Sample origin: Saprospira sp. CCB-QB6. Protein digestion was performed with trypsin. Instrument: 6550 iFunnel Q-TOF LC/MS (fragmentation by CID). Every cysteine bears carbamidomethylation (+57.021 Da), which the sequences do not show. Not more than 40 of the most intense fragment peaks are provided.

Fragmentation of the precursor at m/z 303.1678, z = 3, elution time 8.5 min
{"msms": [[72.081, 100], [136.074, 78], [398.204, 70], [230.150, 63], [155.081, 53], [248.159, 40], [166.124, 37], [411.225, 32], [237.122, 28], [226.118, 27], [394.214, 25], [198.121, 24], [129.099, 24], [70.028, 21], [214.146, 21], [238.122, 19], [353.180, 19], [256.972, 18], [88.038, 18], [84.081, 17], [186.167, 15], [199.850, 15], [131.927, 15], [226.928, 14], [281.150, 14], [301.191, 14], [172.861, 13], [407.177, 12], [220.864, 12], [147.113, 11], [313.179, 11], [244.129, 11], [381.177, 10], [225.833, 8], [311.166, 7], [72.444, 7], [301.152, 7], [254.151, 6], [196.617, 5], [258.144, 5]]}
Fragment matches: 72.081 = imm(V) | 84.081 = imm(K-NH3) | 88.038 = a1 | 136.074 = imm(Y) | 147.113 = y1 | 155.081 = internal-PG | 226.118 = b2-H2O | 230.150 = y2-H2O | 244.129 = b2 | 248.159 = y2 | 254.151 = internal-PGV | 381.177 = b4-NH3 | 398.204 = b4 | 411.225 = y3
Ranking:
1. N[Deamidated]KPGVYTK (0.95)
Modified residues: deamidation on N1
Molecular formula: C41H66N10O13
Calculated mass: 906.4811 Da
Mass error: +0.5 ppm
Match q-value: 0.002
Order taken from the database: N1-K2, P3-G4